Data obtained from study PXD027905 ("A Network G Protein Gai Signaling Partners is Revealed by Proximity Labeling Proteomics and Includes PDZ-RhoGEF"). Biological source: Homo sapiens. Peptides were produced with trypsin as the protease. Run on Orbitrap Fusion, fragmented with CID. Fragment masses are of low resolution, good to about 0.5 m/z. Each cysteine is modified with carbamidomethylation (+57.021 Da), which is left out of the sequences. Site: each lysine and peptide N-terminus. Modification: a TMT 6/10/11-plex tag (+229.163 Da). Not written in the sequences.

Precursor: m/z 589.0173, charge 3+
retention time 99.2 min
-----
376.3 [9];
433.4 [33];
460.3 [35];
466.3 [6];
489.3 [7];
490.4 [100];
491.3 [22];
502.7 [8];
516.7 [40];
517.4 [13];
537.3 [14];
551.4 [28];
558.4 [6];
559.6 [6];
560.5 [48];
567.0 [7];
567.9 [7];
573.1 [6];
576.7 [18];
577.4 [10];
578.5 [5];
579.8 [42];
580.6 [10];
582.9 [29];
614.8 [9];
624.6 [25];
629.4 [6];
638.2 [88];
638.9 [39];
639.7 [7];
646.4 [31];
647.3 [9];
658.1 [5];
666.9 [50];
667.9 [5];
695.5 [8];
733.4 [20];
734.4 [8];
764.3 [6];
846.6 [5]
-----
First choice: VHAPGLN[Deamidated]LSGVGGK (confidence 95%)
PTMs: deamidation on N7 | Calculated mass: 1764.0300 Da | Error: +0.1 ppm | Matched intensity: 73% | Species: Homo sapiens
Assignments: y1 = 376.3 | y2 = 433.4 | y3 = 490.4 | y5 = 646.4 | y6 = 733.4 | y7 = 846.6 | y11^2+ = 614.8 | b2 = 466.3 | b3 = 537.3 | b7^2+ = 460.3 | b8^2+ = 516.7 | b9^2+ = 560.5 | b11^2+ = 638.2 | b12^2+ = 666.9 | b13^2+ = 695.5 | b9-H2O^2+ = 551.4 | b10-H2O^2+ = 579.8 | y3 iso1 = 491.3 | y5 iso1 = 647.3 | y6 iso1 = 734.4